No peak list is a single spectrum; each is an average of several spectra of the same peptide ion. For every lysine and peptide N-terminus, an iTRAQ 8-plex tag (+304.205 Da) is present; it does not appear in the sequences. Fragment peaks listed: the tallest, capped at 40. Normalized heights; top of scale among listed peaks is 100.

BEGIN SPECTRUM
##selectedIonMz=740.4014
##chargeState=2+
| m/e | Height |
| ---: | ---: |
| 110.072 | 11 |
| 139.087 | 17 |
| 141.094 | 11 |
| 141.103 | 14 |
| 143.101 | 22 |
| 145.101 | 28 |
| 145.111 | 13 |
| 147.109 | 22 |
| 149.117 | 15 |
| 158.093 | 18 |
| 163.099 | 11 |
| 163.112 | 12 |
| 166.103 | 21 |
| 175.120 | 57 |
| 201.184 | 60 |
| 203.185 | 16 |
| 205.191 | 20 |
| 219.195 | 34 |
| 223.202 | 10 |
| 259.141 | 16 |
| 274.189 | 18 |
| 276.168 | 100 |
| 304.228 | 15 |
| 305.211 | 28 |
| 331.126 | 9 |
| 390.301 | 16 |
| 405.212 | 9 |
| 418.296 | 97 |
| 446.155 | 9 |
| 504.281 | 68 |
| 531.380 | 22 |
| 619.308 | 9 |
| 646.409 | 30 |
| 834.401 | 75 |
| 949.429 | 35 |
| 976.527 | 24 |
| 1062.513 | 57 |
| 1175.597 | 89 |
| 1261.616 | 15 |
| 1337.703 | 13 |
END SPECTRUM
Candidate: LIDSQDVETR
Chance of being right: 99%
PTMs: only the fixed ones; Share of listed intensity explained: 58%; Bonds covered: 8 of 9; Protein match: CTP synthase (pyrG, P0A7E5); Species: Escherichia coli; Residues the ladder does not order: S4-Q5
Peak labels: 175.120 [y1], 276.168 [y2], 405.212 [y3], 504.281 [y4], 619.308 [y5], 834.401 [y7], 949.429 [y8], 1062.513 [y9], 418.296 [b1], 531.380 [b2], 646.409 [b3], 976.527 [b6], 158.093 [y1-NH3], 259.141 [y2-NH3], 390.301 [a1], 331.126 [internal DSQ], 446.155 [internal DSQD], 305.211 [tag ion]

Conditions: Sampled organism(s): Escherichia coli. The technique used to fragment the peptides was HCD.